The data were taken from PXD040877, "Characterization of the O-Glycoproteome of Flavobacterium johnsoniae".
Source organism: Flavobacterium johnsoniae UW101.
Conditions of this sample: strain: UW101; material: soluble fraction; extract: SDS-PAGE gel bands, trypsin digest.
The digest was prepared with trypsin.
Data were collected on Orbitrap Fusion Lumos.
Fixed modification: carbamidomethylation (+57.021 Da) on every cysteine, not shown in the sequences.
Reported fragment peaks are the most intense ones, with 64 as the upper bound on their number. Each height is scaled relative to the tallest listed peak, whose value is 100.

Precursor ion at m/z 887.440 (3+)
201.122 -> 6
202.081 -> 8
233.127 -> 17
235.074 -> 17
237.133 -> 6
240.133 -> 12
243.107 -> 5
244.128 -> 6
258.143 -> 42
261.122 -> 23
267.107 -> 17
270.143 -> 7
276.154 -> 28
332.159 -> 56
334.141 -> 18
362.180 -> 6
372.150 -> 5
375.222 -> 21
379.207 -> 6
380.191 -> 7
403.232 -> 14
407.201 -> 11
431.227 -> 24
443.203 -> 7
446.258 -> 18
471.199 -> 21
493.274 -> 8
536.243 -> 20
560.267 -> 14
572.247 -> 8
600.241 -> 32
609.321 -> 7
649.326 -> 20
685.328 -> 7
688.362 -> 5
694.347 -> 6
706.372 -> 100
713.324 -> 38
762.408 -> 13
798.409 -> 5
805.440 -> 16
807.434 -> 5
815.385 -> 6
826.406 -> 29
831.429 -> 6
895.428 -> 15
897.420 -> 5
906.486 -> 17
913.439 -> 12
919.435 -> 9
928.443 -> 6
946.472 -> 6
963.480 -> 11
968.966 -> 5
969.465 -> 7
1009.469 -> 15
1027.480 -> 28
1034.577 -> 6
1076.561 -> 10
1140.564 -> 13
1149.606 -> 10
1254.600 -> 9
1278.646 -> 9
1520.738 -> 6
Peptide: M[Oxidation]SVHELLSNINQEDKTVPYAVEK
ID confidence: 0.99
PTMs: oxidation on M1 | Molecular formula: C115H186N30O40S | Intensity explained: 93% | Bonds covered: 20 of 22 | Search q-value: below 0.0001 | From protein: N-acetylmuramic acid 6-phosphate etherase (murQ, A5FGZ5) | Protein positions: 19-41 | Organism: Flavobacterium johnsoniae | Measured neutral mass: 2659.298 Da | Order taken from the database: M1-S2, E22-K23
Ions assigned:
* 276.154 = y2
* 375.222 = y3
* 446.258 = y4
* 609.321 = y5
* 706.372 = y6
* 805.440 = y7
* 906.486 = y8
* 1034.577 = y9
* 1149.606 = y10
* 1278.646 = y11
* 1520.738 = y13
* 235.074 = b2
* 334.141 = b3
* 471.199 = b4
* 600.241 = b5
* 713.324 = b6
* 826.406 = b7
* 913.439 = b8
* 1027.480 = b9
* 1140.564 = b10
* 1254.600 = b11
* 928.443 = b16++
* 258.143 = y2-H2O
* 688.362 = y6-H2O
* 270.143 = b3-CH4SO
* 407.201 = b4-CH4SO
* 536.243 = b5-CH4SO
* 649.326 = b6-CH4SO
* 762.408 = b7-CH4SO
* 895.428 = b8-H2O
* 963.480 = b9-CH4SO
* 1009.469 = b9-H2O
* 1076.561 = b10-CH4SO
* 919.435 = b16-H2O++
* 968.966 = b17-H2O++
* 969.465 = b17-NH3++
* 443.203 = a4
* 572.247 = a5
* 685.328 = a6
* 798.409 = a7
* 201.122 = LS internal
* 202.081 = SN internal
* 233.127 = PY-CO internal
* 237.133 = VH internal
* 243.107 = NQ internal
* 244.128 = DK internal
* 261.122 = PY internal
* 267.107 = HE internal
* 332.159 = PYA internal
* 362.180 = HEL-H2O internal
* 372.150 = NQE internal
* 380.191 = HEL internal
* 431.227 = VPYA internal
* 493.274 = HELL internal
* 560.267 = PYAVE internal